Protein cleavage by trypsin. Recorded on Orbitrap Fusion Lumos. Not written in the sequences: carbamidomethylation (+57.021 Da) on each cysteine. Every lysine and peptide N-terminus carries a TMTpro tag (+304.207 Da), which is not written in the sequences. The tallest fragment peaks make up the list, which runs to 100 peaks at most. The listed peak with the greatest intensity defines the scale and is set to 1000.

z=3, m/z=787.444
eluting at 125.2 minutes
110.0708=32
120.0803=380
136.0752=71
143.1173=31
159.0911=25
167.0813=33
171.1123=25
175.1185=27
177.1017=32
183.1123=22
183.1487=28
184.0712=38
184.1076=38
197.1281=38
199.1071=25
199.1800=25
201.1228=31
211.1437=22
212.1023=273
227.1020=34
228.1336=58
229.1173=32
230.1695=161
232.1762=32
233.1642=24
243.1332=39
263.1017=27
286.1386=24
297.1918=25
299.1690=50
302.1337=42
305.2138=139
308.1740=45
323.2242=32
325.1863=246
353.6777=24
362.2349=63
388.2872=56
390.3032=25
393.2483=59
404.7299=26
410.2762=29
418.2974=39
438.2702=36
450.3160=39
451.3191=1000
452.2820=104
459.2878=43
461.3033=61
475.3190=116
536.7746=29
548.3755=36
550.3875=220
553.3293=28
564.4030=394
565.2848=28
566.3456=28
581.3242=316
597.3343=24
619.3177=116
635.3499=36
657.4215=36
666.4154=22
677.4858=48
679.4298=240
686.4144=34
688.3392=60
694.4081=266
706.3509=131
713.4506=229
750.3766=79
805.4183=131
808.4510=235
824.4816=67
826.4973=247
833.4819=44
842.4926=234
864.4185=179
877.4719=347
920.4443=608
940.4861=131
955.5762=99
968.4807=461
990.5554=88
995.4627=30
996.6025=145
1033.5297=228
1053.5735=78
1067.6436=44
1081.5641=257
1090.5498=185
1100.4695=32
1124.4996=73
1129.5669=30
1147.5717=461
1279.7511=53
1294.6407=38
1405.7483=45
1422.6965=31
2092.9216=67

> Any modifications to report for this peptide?
Modifications to report: none.

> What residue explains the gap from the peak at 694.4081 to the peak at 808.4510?
A difference of 114.0429 is observed; it matches asparagine (N), residue mass 114.0429.

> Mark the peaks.
y1 = 451.3191, b5 = 968.4807, Imm-F = 120.0803, b2 = 581.3242, b3 = 694.4081, b6 = 1081.5641, int(IPN) = 325.1863, b4 = 808.4510, y4 = 842.4926, y3 = 713.4506, y2 = 550.3875, cleaved tag = 305.2138, a5 = 940.4861, b1 = 452.2820, y5 = 955.5762, a6 = 1053.5735, Imm-Y = 136.0752, y4-H2O = 824.4816, y8 = 1279.7511, b9 = 1405.7483, int(IPNL) = 438.2702, a2 = 553.3293, a3 = 666.4154

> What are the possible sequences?
* FEINCIPNLIEYVK | 0.99

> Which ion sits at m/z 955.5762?
The ion y5 accounts for m/z 955.5762: the last 5 residues (IEYVK), charge 1+.

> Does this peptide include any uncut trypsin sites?
None.

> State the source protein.
Protein virilizer homolog (Virma, A2AIV2), residues 902 to 915.